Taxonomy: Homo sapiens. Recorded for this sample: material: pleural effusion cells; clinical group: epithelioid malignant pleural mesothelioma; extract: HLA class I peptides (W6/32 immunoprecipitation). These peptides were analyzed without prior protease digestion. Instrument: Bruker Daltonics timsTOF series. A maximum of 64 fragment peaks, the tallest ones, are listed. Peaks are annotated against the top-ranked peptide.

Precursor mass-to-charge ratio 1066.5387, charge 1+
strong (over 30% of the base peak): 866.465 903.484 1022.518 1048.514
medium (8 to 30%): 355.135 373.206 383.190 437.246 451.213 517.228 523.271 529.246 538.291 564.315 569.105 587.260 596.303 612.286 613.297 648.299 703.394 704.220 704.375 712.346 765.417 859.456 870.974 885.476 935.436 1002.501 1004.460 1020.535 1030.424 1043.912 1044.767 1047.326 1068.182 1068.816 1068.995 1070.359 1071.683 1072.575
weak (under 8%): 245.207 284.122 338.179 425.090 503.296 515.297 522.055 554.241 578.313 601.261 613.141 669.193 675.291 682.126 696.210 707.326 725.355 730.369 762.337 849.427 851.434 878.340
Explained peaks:
- 338.179: y2
- 437.246: y3
- 538.291: y4
- 765.417: y6
- 866.465: y7
- 885.476: b8
- 383.190: b4-H2O
- 612.286: b6-H2O
- 712.346: b7-NH3
Top hit: AETVQTVRY 99%
Formula: C46H75N13O16
Mass error: -13.2 ppm
Source protein: Spartin (SPART, Q8N0X7)
Position in protein: 569-577
Protein's organism: Homo sapiens
Order not shown by the fragments: A1-E2, V4-Q5